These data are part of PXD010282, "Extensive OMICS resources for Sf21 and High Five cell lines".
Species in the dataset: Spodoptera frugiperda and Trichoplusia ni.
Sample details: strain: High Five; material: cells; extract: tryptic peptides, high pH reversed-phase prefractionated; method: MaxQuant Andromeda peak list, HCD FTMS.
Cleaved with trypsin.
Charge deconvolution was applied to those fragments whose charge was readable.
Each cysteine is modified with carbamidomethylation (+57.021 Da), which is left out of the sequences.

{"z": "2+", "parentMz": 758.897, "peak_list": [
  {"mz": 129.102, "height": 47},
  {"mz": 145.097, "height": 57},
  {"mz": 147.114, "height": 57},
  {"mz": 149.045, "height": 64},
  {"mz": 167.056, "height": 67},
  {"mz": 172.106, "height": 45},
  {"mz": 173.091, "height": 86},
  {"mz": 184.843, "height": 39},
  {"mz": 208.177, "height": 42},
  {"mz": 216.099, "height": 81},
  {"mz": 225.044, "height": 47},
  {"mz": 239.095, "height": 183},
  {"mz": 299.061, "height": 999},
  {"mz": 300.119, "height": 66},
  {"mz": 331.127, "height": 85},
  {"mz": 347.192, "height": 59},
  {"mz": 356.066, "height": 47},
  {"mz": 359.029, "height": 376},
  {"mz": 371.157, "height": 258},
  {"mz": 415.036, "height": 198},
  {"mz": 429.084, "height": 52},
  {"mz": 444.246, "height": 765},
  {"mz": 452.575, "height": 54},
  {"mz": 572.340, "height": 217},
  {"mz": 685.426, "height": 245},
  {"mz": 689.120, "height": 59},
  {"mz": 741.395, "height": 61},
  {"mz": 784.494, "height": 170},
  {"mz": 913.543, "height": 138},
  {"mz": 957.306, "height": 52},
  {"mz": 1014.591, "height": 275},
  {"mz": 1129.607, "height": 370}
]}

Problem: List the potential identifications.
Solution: {"ATSQDTEVLKPAEK": "99%"}

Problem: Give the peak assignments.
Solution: 147.11 is y1 +K, 347.19 is y3 +AE, 444.25 is y4 +P, 572.34 is y5 +K, 685.43 is y6 +L, 784.49 is y7 +V, 913.54 is y8 +E, 1014.59 is y9 +T, 1129.61 is y10 +D, 173.09 is b2 +AT, 129.10 is y1-H2O, 371.16 is b4-NH3, 145.10 is a2, 216.10 is SQ internal, 331.13 is SQD internal